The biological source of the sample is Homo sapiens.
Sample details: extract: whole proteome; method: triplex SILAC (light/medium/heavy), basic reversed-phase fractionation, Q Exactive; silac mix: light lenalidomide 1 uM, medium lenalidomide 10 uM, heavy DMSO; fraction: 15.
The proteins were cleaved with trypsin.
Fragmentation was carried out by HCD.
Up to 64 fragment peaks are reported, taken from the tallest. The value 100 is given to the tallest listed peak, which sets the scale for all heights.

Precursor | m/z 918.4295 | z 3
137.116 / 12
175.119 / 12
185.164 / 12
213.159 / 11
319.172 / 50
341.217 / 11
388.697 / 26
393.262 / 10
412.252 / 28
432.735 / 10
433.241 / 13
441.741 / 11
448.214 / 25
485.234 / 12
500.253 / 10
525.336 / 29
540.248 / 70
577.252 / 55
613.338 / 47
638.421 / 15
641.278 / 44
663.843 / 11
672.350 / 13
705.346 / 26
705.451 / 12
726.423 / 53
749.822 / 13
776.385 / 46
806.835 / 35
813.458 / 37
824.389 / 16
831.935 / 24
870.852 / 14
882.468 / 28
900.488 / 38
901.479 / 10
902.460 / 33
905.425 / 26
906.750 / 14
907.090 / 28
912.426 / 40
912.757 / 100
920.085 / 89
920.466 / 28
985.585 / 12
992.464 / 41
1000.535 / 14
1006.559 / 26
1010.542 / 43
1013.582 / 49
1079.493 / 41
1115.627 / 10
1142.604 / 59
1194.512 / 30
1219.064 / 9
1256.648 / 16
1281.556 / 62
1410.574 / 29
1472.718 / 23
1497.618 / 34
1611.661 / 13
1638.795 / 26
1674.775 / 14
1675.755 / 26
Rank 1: RASQGLLSSIENSESDSSEAKEEGSR, 0.99
PTMs: none
Formula: C108H181N35O49
Error: -2.9 ppm
Explained intensity: 67%
Protein match: Telomere-associated protein RIF1 (RIF1, Q5UIP0)
Position in protein: 1540-1565
Annotated peaks:
175.119 y1
319.172 y3
388.697 y7++
412.252 internal QGLL
441.741 b9-H2O++
448.214 y4
500.253 b5
540.248 y10++
577.252 y5
613.338 b6
641.278 y12++
663.843 b13-NH3++
672.350 b13++
705.346 y6
726.423 b7
776.385 y7
813.458 b8
870.852 y16++
882.468 b9-H2O
900.488 b9
905.425 y8
912.426 precursor-H2O+++
912.757 precursor-NH3+++
992.464 y9
1013.582 b10
1079.493 y10
1142.604 b11
1194.512 y11
1256.648 b12
1281.556 y12
1410.574 y13
1472.718 b14
1497.618 y14
1611.661 y15
1674.775 b16